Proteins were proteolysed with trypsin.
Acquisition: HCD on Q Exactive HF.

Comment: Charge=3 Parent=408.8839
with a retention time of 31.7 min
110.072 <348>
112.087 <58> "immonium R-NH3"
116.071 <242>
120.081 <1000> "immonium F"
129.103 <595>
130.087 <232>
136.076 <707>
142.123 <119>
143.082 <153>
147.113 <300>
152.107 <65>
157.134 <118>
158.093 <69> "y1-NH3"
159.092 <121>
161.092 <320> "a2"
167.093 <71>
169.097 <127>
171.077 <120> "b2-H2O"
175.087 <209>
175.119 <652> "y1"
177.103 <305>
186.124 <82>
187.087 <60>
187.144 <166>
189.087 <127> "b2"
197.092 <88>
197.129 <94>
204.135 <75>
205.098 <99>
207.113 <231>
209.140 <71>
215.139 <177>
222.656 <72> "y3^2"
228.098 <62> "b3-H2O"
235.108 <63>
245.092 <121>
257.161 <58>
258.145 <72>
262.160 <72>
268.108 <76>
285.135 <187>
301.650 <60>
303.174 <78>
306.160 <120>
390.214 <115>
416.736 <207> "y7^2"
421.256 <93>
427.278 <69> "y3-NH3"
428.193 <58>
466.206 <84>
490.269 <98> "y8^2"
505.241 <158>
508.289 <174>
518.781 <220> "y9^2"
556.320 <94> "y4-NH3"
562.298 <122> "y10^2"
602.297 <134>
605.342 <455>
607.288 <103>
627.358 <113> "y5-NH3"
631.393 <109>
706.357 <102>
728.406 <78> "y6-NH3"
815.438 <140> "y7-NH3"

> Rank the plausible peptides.
TSGFSTAEIRR [99%]

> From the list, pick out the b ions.
b2.